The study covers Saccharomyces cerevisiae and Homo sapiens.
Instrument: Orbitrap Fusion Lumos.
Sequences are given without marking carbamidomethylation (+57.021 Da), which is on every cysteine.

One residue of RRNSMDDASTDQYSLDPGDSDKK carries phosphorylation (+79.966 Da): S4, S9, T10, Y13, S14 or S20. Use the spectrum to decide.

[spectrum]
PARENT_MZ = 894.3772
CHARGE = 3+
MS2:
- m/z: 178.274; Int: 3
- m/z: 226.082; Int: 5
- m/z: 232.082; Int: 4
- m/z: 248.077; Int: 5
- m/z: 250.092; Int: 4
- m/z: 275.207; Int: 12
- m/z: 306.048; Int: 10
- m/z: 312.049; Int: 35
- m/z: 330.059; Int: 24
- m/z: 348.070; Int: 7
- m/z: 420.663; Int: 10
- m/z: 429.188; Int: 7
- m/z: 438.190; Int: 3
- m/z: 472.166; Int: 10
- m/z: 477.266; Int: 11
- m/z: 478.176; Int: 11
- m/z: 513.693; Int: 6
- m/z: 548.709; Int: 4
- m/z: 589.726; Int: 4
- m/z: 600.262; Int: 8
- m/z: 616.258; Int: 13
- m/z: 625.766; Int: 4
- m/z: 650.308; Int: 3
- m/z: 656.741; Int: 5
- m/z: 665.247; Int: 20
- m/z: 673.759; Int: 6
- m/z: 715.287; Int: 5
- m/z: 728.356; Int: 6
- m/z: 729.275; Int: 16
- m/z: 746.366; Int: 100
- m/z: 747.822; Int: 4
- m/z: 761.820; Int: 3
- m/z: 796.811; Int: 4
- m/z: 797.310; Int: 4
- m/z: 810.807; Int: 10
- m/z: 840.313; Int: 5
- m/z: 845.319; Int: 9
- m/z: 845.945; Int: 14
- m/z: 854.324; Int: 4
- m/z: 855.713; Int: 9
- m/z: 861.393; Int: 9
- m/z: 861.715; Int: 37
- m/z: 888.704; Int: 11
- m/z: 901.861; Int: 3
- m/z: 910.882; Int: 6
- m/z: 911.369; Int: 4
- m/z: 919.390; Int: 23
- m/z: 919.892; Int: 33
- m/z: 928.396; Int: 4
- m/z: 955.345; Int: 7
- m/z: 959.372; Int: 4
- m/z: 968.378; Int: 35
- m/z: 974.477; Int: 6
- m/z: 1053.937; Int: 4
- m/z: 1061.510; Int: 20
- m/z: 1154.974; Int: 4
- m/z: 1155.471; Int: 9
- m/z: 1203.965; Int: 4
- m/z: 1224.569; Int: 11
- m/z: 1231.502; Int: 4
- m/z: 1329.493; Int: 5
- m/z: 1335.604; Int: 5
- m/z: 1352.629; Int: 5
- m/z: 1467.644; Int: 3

Evidence: b6^2+ at 420.663, b7^2+ at 478.176 and b7 at 955.345. Fits S4. Does not fit S9. The evidence from b6^2+ at 420.663, b7^2+ at 478.176 and b7 at 955.345 fits S4 and not T10. Judged by b11^2+ at 665.247, b12^2+ at 729.275 and y11 at 1224.569, the fit is to S4 and not to Y13. Answer: S4 (RRNS(ph)MDDASTDQYSLDPGDSDKK).

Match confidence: 99%
Peak identities:
275.207	y2
477.266	y4
746.366	y7
861.393	y8
974.477	y9
1061.510	y10
1224.569	y11
1352.629	y12
1467.644	y13
840.313	b6
420.663	b6^2+
955.345	b7
478.176	b7^2+
513.693	b8^2+
1329.493	b11
665.247	b11^2+
729.275	b12^2+
810.807	b13^2+
854.324	b14^2+
968.378	b16^2+
1203.965	b21^2+
728.356	y7-H2O
1335.604	y12-NH3
429.188	b7-H3PO4^2+
928.396	b8-H3PO4
1231.502	b11-H3PO4
616.258	b11-H3PO4^2+
761.820	b13-H3PO4^2+
845.319	b14-H2O^2+
901.861	b15-H2O^2+
919.390	b16-H3PO4^2+
959.372	b16-H2O^2+
1053.937	b19-H3PO4^2+
1154.974	b21-H3PO4^2+
861.715	parent-H3PO4^3+
888.704	parent-NH3^3+
472.166	PGDSD internal
600.262	PGDSDK internal
919.892	b16-H3PO4^2+ 13C
1155.471	b21-H3PO4^2+ 13C